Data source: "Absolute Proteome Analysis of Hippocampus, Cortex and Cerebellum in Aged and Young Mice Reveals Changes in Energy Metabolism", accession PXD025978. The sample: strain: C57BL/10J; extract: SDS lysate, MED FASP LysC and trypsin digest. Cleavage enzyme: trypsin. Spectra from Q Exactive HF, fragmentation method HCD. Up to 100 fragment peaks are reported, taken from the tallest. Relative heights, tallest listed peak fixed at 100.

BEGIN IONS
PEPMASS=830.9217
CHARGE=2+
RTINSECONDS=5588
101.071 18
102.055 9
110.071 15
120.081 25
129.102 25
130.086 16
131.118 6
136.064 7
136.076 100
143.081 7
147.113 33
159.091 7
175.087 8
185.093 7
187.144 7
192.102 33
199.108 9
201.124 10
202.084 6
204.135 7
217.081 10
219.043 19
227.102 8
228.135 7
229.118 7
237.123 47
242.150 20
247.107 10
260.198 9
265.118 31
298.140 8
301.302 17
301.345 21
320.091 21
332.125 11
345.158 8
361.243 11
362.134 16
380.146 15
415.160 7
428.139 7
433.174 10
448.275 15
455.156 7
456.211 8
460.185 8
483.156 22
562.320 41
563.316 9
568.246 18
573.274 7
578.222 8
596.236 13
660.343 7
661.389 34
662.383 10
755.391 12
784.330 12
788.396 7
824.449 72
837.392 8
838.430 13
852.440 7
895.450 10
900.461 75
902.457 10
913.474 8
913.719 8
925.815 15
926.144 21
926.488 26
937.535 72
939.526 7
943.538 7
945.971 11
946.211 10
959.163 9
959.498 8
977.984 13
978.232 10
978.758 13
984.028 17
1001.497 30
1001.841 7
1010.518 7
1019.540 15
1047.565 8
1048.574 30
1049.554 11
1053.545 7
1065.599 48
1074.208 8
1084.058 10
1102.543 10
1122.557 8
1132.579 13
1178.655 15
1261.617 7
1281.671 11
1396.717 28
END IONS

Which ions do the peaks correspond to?
147.113 -> y1, 260.198 -> y2, 361.243 -> y3, 448.275 -> y4, 562.320 -> y5, 661.389 -> y6, 824.449 -> y7, 937.535 -> y8, 1065.599 -> y9, 1281.671 -> y11, 1396.717 -> y12, 265.118 -> b2, 380.146 -> b3, 483.156 -> b4, 596.236 -> b5, 837.392 -> b7, 129.102 -> y1-H2O, 130.086 -> y1-NH3, 1048.574 -> y9-NH3, 247.107 -> b2-H2O, 362.134 -> b3-H2O, 578.222 -> b5-H2O, 237.123 -> a2, 455.156 -> a4, 568.246 -> a5, 202.084 -> int(NS), 217.081 -> int(TD), 219.043 -> int(DC), 242.150 -> int(LQ), 320.091 -> int(TDC), 332.125 -> int(DCL), 345.158 -> int(CLQ), 433.174 -> int(TDCL), 460.185 -> int(DCLQ), 101.071 -> imm(Q), 136.076 -> imm(Y)

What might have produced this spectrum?
YTDCLQLYVNSTLK (prob. 90%)